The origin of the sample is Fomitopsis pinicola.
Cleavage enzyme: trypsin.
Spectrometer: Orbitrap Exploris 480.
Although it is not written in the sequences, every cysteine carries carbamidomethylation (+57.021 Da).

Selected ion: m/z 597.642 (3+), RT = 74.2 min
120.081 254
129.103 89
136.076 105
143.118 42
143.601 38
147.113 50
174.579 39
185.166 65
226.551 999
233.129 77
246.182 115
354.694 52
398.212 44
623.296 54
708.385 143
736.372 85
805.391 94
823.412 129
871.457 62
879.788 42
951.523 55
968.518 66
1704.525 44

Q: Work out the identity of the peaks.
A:
Imm-F: 120.081
y(1)-H2O: 129.103
Imm-Y: 136.076
y(1): 147.113
y(2): 246.182
y(6)++: 354.694
b(5): 623.296
y(6): 708.385
b(6): 736.372
b(7)-H2O: 805.391
b(7): 823.412
y(7): 871.457
y(8): 968.518

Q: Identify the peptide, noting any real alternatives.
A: FDRGFISPYFVTDVK
Reliability: high
Could also be: n/a

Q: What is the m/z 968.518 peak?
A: Assignment for m/z 968.518: y(8), i.e. the last 8 residues (PYFVTDVK), charge 1+.

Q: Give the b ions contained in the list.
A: b5, b6 and b7.

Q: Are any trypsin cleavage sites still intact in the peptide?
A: Cleavage was missed after R3, for a total of 1.